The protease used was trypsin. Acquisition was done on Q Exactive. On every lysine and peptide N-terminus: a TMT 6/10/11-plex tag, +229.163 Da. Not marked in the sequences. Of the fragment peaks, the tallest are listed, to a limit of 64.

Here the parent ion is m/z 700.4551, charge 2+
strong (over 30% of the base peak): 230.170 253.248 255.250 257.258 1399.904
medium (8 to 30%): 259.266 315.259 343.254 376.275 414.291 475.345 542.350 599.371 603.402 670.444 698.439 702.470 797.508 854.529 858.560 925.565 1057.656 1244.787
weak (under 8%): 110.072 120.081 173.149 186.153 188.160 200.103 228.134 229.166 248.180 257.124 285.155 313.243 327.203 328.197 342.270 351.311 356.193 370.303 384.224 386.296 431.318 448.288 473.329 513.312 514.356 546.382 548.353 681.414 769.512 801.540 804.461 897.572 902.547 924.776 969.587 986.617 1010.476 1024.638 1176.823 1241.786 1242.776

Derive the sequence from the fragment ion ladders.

Precursor m/z 700.4551, charge 2+, neutral mass 1398.896 Da.

Take water plus a proton (19.018) as the start and read the y series from the C-terminus:
y1 376.275: +357.257 = K(+229.16)
y2 475.345: +99.070 = V
y3 546.382: +71.037 = A
y4 603.402: +57.020 = G
y5 702.470: +99.068 = V
y6 801.540: +99.070 = V
y7 858.560: +57.020 = G
y8 986.617: +128.057 = Q
y9 1057.656: +71.039 = A
Mass difference, last y ion to MH+: 342.25 = L/I with the terminal +229.16

b series from the N-terminal end, starting value H+ (1.007):
b1 343.254: +342.247 = L/I with the terminal +229.16
b2 414.291: +71.037 = A
b3 542.350: +128.059 = Q
b4 599.371: +57.021 = G
b5 698.439: +99.068 = V
b6 797.508: +99.069 = V
b7 854.529: +57.021 = G
b8 925.565: +71.036 = A
b9 1024.638: +99.073 = V
MH+ minus water minus the last b ion: 357.25 = K(+229.16)

matched_peptide = IAQGVVGAVK; calculated_mass = 1398.896 Da. The mass differences alone cannot distinguish L from I.

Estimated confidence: 0.99
Assigned peaks: internal VGA = 228.134; whole tag = 230.170; internal AQG = 257.124; internal QGV = 285.155; a_1 = 315.259; internal VVGA = 327.203; b_1 = 343.254; internal AQGV = 356.193; y_1 = 376.275; internal QGVV = 384.224; a_2 = 386.296; b_2 = 414.291; y_2 = 475.345; a_3 = 514.356; b_3 = 542.350; y_3 = 546.382; b_4 = 599.371; y_4 = 603.402; a_5 = 670.444; b_5-NH3 = 681.414; b_5 = 698.439; y_5 = 702.470; a_6 = 769.512; b_6 = 797.508; y_6 = 801.540; b_7 = 854.529; y_7 = 858.560; a_8 = 897.572; b_8 = 925.565; y_8-NH3 = 969.587; y_8 = 986.617; b_9 = 1024.638; y_9 = 1057.656; p = 1399.904